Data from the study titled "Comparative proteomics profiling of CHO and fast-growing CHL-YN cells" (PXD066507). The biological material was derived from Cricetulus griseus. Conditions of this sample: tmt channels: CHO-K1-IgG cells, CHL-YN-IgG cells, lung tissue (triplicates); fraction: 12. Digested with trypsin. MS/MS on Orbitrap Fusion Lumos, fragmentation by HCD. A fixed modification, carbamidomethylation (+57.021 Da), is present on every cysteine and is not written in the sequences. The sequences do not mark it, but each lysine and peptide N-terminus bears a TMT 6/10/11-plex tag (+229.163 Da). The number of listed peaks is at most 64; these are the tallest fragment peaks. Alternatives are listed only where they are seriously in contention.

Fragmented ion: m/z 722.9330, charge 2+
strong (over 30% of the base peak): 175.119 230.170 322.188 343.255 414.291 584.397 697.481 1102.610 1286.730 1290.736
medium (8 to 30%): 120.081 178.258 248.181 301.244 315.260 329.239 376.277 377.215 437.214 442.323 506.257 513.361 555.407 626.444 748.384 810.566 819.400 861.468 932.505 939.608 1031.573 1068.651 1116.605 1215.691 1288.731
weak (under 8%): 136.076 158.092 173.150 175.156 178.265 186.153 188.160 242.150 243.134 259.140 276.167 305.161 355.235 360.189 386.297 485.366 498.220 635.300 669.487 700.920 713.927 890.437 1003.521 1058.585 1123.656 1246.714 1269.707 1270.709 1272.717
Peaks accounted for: 175.119 [y1], 276.167 [y2], 377.215 [y3], 506.257 [y4], 635.300 [y5], 748.384 [y6], 861.468 [y7], 932.505 [y8], 1031.573 [y9], 1102.610 [y10], 343.255 [b1], 414.291 [b2], 513.361 [b3], 584.397 [b4], 697.481 [b5], 810.566 [b6], 939.608 [b7], 1068.651 [b8], 158.092 [y1-NH3], 259.140 [y2-NH3], 360.189 [y3-NH3], 315.260 [a1], 386.297 [a2], 485.366 [a3], 669.487 [a5], 713.927 [parent-H2O 2+], 242.150 [AVA internal], 243.134 [LE internal], 355.235 [AVAI internal], 230.170 [cleaved tag]
Putative peptide: IAVAILEETTR
ID confidence: 0.99
Modifications: only the fixed ones
Chemical formula: C61[13C]4H114N15[15N]O20
Theoretical neutral mass: 1443.8500 Da
Error: +1.0 ppm
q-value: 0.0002
Observed mass: 1443.851 Da
Residues whose order the peaks leave open: none